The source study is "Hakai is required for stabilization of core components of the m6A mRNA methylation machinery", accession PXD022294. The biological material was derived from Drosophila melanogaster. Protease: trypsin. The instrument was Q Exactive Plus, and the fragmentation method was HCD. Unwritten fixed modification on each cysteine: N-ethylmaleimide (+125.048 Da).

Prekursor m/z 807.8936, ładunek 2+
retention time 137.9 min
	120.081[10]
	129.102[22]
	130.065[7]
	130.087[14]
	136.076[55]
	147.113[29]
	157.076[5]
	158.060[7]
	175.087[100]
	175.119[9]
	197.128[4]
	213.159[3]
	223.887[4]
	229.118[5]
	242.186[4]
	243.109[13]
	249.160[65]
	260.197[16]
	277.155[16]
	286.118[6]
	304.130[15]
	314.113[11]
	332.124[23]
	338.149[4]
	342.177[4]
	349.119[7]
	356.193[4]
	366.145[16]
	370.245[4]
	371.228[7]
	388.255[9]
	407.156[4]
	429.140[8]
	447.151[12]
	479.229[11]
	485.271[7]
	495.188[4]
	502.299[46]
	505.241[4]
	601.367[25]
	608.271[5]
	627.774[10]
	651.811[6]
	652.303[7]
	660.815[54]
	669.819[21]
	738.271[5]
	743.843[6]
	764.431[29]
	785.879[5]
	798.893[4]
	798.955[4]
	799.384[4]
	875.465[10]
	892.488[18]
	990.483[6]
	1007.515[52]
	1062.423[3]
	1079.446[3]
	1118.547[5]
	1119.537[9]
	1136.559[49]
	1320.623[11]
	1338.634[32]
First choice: LYW(+15.99)EDQYVNQIK [highly likely]
PTMs: oxidation on W3
Theoretical neutral mass: 1613.7726 Da
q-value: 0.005
Order not fixed by the main ion series: L1-Y2
Fragment assignments: 129.102 y1-H2O | 130.087 y1-NH3 | 136.076 Imm-Y | 147.113 y1 | 242.186 y2-H2O | 243.109 internal NQ | 249.160 a2 | 260.197 y2 | 277.155 b2 | 304.130 internal W(+15.99)E-CO | 314.113 internal W(+15.99)E-H2O | 332.124 internal W(+15.99)E | 338.149 internal YW(+15.99)-CO | 342.177 internal VNQ | 356.193 internal NQI | 366.145 internal YW(+15.99) | 370.245 y3-H2O | 371.228 y3-NH3 | 388.255 y3 | 407.156 internal DQY | 429.140 internal W(+15.99)ED-H2O | 447.151 internal W(+15.99)ED | 479.229 b3 | 485.271 y4-NH3 | 495.188 internal YW(+15.99)E | 502.299 y4 | 505.241 internal QYVN | 601.367 y5 | 608.271 b4 | 660.815 y10-H2O++ | 669.819 y10++ | 764.431 y6 | 798.893 parent-H2O++ | 799.384 parent-NH3++ | 875.465 y7-NH3 | 892.488 y7 | 990.483 y8-NH3 | 1007.515 y8 | 1118.547 y9-H2O | 1119.537 y9-NH3 | 1136.559 y9 | 1320.623 y10-H2O | 1338.634 y10